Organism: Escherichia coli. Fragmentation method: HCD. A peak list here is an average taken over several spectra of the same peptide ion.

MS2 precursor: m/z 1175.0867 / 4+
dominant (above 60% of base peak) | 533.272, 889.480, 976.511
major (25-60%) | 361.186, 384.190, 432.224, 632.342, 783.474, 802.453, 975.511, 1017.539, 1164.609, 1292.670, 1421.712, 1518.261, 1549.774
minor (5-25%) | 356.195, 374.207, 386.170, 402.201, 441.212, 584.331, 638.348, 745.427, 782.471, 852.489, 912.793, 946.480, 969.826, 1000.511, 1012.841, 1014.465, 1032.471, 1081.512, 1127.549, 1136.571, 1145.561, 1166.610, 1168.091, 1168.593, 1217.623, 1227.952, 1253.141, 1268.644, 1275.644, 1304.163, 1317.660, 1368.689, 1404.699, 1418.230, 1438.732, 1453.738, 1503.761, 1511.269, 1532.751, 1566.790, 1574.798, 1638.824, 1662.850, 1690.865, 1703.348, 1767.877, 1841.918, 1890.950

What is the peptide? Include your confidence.
SGASVGIDDMVIPEKKHEIISEAEAEVAEIQEQFQSGLVTAGER - 99%

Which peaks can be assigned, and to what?
- 361.19: y3
- 432.22: y4
- 533.27: y5
- 632.34: y6
- 745.43: y7
- 802.45: y8
- 889.48: y9
- 1017.54: y10
- 1164.61: y11
- 1292.67: y12
- 1421.71: y13
- 1549.77: y14
- 1662.85: y15
- 402.20: b5
- 1032.47: b11
- 1145.56: b12
- 1168.59: b22(2+)
- 1268.64: b24(2+)
- 1304.16: b25(2+)
- 1368.69: b26(2+)
- 912.79: b26(3+)
- 1418.23: b27(2+)
- 1453.74: b28(2+)
- 1518.26: b29(2+)
- 1574.80: b30(2+)
- 1638.82: b31(2+)
- 1703.35: b32(2+)
- 1000.51: y10-NH3
- 1275.64: y12-NH3
- 1404.70: y13-NH3
- 1532.75: y14-NH3
- 384.19: b5-H2O
- 441.21: b6-H2O
- 1014.47: b11-H2O
- 1127.55: b12-H2O
- 374.21: a5
- 386.17: internal QEQ

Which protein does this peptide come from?
DNA-directed RNA polymerase subunit beta' (rpoC, P0A8T7), residues 635 to 678.